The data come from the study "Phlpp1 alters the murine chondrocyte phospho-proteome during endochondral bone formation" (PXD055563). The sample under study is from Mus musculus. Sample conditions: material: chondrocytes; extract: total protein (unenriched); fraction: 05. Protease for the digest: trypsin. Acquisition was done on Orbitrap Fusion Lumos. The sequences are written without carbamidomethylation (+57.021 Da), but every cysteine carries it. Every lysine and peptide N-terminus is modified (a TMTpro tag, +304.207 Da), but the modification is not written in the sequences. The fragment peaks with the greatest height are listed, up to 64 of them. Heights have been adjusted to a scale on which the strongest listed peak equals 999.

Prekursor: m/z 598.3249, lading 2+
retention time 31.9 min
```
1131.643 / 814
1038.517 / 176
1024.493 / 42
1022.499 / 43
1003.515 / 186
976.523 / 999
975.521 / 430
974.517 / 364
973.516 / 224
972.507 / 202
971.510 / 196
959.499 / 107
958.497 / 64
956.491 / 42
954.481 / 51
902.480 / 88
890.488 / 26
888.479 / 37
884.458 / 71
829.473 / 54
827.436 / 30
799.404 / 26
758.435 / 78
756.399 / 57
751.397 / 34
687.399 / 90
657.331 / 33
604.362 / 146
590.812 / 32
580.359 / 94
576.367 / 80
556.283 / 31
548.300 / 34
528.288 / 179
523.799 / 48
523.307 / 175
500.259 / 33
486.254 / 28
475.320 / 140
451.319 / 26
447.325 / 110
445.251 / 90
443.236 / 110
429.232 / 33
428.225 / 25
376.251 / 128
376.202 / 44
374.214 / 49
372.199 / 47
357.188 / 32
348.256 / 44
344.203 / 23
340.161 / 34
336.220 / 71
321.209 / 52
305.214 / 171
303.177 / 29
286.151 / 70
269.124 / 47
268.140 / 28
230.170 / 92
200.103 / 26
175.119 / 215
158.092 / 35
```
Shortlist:
1. AVEM[Oxidation]AAQR, probability 99%
PTMs: oxidation on M4 | Theoretical neutral mass: 1194.6351 Da | Error: +0.1 ppm | Matched intensity: 29% | Organism: Mus musculus | Measured neutral mass: 1194.635 Da | Order taken from the database: none
Assignments:
```
1131.643 / 814 ?
1038.517 / 176 ?
1024.493 / 42 ?
1022.499 / 43 ?
1003.515 / 186 b7-H2O
976.523 / 999 ?
975.521 / 430 ?
974.517 / 364 ?
973.516 / 224 ?
972.507 / 202 ?
971.510 / 196 ?
959.499 / 107 ?
958.497 / 64 ?
956.491 / 42 ?
954.481 / 51 ?
902.480 / 88 ?
890.488 / 26 ?
888.479 / 37 ?
884.458 / 71 ?
829.473 / 54 b6-CH4SO
827.436 / 30 ?
799.404 / 26 ?
758.435 / 78 b5-CH4SO
756.399 / 57 y7-CH4SO
751.397 / 34 b4
687.399 / 90 b4-CH4SO
657.331 / 33 y6-CH4SO
604.362 / 146 b3
590.812 / 32 ?
580.359 / 94 ?
576.367 / 80 a3
556.283 / 31 ?
548.300 / 34 ?
528.288 / 179 y5-CH4SO
523.799 / 48 ?
523.307 / 175 ?
500.259 / 33 ?
486.254 / 28 ?
475.320 / 140 b2
451.319 / 26 ?
447.325 / 110 a2
445.251 / 90 y4
443.236 / 110 ?
429.232 / 33 ?
428.225 / 25 y4-NH3
376.251 / 128 b1
376.202 / 44 ?
374.214 / 49 y3
372.199 / 47 ?
357.188 / 32 y3-NH3
348.256 / 44 a1
344.203 / 23 ?
340.161 / 34 ?
336.220 / 71 ?
321.209 / 52 ?
305.214 / 171 whole tag
303.177 / 29 y2
286.151 / 70 y2-NH3
269.124 / 47 ?
268.140 / 28 ?
230.170 / 92 ?
200.103 / 26 ?
175.119 / 215 y1
158.092 / 35 y1-NH3
```